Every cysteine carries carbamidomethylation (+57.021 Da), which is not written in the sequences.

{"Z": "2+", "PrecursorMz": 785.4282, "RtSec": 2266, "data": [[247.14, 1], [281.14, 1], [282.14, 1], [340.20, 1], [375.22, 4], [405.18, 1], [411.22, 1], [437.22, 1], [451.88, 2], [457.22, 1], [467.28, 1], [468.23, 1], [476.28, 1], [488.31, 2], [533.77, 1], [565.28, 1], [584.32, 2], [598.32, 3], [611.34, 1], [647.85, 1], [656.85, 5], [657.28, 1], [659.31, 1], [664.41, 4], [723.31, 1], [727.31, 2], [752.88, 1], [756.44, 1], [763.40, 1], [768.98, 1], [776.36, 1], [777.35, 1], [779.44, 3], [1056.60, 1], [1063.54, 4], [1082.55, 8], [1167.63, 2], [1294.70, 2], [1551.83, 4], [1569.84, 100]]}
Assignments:
m/z 375.22: y(3) +VEK
m/z 488.31: y(4) +I
m/z 656.85: y(12)(2+)
m/z 664.41: b(6)
m/z 779.44: b(7) +D
m/z 1082.55: b(10) +SSE
m/z 598.32: b(11)(2+) +I
m/z 1294.70: b(12) +V
m/z 647.85: b(12)(2+)
m/z 1569.84: parent
Best candidate: TRPPVIDSSEIVEK (90%)
Formula: C68H116N18O24; Calculated mass: 1568.8410 Da; Explained intensity: 75%; Backbone bonds with an ion: 6 of 13; Source protein: Poly [ADP-ribose] polymerase (parp3, A0ABM3DQ85); Protein positions: 268-281; Order taken from the database: T1-R2, P3-I6, S8-E10, E13-K14

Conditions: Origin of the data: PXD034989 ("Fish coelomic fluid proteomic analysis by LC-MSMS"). Proteins were cut into peptides with trypsin. The instrument was timsTOF Pro.